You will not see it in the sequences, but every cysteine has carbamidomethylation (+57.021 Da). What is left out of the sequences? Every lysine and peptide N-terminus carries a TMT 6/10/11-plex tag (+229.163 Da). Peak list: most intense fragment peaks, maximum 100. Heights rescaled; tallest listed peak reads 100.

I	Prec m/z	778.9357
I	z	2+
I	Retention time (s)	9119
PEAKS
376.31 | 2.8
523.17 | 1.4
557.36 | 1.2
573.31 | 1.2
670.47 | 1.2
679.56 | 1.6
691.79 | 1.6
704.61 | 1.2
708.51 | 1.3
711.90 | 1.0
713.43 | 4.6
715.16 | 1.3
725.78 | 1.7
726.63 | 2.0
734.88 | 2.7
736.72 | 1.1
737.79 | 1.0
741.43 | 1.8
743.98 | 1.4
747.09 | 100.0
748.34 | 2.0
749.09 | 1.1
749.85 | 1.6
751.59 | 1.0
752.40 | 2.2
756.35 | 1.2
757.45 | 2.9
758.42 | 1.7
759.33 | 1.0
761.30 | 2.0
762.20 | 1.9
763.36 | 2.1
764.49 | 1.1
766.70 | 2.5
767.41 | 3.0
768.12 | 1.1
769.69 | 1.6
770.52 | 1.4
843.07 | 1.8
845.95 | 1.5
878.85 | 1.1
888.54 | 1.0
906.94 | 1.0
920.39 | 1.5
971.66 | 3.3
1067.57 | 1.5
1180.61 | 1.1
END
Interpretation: M(+15.99)LFYSFFK, probable, 90%
Error: +3.5 ppm; Bonds covered: 2 of 7; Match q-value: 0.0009; Measured neutral mass: 1555.857 Da
Identified fragments:
y4	757.45
y1	376.31
y4 M+1	758.42

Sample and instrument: Source species: Homo sapiens. OCI-AML3 cells treated with inhibitors and metabolically labelled with 17-octadecynoic acid (17-ODYA); click-chemistry enrichment of palmitoylated proteins, digestion, likely isobaric multiplexing; Orbitrap Fusion/Fusion Lumos LC-MS/MS. Protease: trypsin. Fragmentation = CID. Expect fragment mass errors of up to 0.5 m/z.